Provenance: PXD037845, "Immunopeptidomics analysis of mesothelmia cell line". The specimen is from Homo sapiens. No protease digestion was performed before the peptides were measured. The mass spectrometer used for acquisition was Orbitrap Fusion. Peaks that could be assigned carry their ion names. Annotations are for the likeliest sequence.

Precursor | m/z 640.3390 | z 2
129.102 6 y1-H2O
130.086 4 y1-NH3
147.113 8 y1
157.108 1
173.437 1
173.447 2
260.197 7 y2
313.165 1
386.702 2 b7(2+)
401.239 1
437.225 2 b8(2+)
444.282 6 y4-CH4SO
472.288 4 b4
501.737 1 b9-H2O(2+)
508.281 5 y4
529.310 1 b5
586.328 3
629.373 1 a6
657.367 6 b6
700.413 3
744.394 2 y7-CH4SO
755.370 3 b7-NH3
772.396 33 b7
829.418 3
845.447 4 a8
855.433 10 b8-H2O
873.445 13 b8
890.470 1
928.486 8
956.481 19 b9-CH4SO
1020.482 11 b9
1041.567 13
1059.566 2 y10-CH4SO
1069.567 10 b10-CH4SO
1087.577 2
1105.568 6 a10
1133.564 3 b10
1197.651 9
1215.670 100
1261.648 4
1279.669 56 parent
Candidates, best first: {"RTLTGQDTM(+15.99)LK": "99%"}
Elemental formula: C52H94N16O19S | Theoretical neutral mass: 1278.6602 Da | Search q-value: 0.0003 | Protein's organism: Homo sapiens | Precursor neutral mass: 1278.663 Da | Residues whose order the peaks leave open: R1-T4